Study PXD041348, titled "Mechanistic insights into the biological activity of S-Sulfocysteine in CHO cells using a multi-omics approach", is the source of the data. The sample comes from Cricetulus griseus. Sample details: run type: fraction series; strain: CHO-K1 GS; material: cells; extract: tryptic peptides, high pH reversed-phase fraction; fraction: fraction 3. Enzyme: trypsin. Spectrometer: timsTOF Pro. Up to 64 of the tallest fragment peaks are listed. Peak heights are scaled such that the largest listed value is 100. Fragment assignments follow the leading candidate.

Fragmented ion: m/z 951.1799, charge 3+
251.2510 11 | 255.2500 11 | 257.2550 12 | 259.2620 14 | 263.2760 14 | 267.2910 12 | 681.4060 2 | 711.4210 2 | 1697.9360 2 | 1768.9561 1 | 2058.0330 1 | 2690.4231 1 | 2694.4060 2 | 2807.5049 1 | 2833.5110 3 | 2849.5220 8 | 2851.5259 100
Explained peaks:
mz,ion
681.4060,y3
1697.9360,b10
1768.9561,b11
2058.0330,b13
2851.5259,p
Top hit: [TMTpro]-TIK[TMTpro]PQEDGGYAC[Carbamidomethyl]EITEK[TMTpro]
Match confidence: 90%
Mods: a TMTpro tag on the N-terminus, a TMTpro tag on K3, carbamidomethylation on C12 and a TMTpro tag on K17 | Chemical formula: C106[13C]21H206N24[15N]6O40S | Calculated monoisotopic mass: 2850.5255 Da | Precursor mass error: -2.7 ppm | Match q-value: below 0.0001 | Measured neutral mass: 2850.518 Da | Residues whose order the peaks leave open: T1-Y10, C12-E13, T15-K17